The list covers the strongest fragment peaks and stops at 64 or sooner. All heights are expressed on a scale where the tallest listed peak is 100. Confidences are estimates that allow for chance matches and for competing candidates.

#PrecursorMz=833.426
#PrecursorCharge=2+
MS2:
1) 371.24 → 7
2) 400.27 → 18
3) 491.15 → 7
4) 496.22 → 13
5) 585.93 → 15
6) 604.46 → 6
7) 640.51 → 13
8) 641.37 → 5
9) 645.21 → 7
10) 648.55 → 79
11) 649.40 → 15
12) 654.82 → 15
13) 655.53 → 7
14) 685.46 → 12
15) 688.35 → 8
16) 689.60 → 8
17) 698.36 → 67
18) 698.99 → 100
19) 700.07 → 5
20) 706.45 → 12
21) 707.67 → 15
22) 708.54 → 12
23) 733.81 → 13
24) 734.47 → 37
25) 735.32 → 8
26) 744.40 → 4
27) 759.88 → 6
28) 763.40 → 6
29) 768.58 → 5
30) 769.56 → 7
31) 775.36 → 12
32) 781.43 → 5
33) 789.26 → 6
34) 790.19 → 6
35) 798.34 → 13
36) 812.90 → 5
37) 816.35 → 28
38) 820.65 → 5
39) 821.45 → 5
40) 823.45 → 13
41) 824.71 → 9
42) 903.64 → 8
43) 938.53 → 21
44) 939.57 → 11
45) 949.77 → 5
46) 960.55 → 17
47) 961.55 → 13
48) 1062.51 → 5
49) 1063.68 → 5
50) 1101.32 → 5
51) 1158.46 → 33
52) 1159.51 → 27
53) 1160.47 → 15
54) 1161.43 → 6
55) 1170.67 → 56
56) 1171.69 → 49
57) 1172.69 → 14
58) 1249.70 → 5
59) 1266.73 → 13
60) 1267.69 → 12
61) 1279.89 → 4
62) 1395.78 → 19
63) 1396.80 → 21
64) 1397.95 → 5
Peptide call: AGAAPQPLGGGGGAGFPQR
Match confidence: 99%
PTMs: none
Intensity explained: 38%
Backbone bonds with an ion: 7 of 18
Organism: Chlamydomonas reinhardtii
Measured neutral mass: 1664.837 Da
Peak labels: y3 = 400.27; b6 = 496.22; y13++ = 585.93; y5 = 604.46; b8-H2O = 688.35; y15++ = 698.36; b8 = 706.45; b9 = 763.40; y17++ = 769.56; prec-H2O++ = 824.71; y10 = 903.64; y11 = 960.55; y11 isotope = 961.55; b14 = 1062.51; y13 = 1170.67; y13 isotope = 1171.69; b16-NH3 = 1249.70; b16 = 1266.73; b16 isotope = 1267.69; y15 = 1395.78; y15 isotope = 1396.80

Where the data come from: Sample origin: Chlamydomonas reinhardtii. Sample details: run type: fraction series; strain: UTEX 2337 (cell wall-less); material: whole cells; extract: nuclear extract (CelLytic PN kit); method: size exclusion fractionation (BioSep-SEC-s4000), Orbitrap Fusion; fraction: 27. Peptides were generated by digestion with trypsin. Fragment tolerance: 0.5 m/z.